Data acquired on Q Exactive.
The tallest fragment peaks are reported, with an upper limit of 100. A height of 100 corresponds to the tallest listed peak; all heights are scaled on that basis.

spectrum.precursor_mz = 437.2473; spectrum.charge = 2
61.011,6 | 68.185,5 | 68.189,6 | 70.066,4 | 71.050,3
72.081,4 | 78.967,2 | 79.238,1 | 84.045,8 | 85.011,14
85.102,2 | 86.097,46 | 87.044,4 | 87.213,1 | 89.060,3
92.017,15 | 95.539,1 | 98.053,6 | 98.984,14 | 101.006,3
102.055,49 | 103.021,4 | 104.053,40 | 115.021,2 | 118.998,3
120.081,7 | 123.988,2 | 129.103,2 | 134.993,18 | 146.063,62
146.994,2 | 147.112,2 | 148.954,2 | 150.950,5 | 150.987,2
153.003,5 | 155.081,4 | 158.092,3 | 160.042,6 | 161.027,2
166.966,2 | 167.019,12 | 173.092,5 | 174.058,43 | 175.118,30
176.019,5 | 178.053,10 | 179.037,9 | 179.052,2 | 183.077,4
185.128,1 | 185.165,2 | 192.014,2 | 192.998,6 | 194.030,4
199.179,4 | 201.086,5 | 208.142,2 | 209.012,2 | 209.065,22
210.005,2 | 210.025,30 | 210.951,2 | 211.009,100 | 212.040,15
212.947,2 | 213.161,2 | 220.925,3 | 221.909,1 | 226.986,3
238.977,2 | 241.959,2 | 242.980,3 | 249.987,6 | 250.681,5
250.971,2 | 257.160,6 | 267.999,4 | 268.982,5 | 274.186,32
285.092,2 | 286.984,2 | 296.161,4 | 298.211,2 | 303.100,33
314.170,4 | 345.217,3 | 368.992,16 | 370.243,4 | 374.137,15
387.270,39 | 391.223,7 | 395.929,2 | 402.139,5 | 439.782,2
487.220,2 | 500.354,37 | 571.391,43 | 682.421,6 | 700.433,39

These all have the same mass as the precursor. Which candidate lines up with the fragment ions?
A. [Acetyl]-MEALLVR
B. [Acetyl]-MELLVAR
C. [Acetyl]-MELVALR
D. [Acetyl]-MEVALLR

A
Ion matches (b and y): 11 for A, 6 for B, 5 for C and 5 for D.

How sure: confident, 99%
Assigned peaks: immonium V (72.081) | immonium E-H2O (84.045) | immonium L/I (86.097) | immonium E (102.055) | immonium M (104.053) | a1 (146.063) | y1-NH3 (158.092) | int EA-CO (173.092) | b1 (174.058) | y1 (175.118) | int EA-H2O (183.077) | int AL (185.128) | int LV-CO (185.165) | int EA (201.086) | int LV (213.161) | y4(2+) (250.681) | y2-NH3 (257.160) | y2 (274.186) | b2-H2O (285.092) | int EAL-H2O (296.161) | int ALL (298.211) | b2 (303.100) | int EAL (314.170) | y3-NH3 (370.243) | b3 (374.137) | y3 (387.270) | b4 (487.220) | y4 (500.354) | y5 (571.391) | y6-H2O (682.421) | y6 (700.433)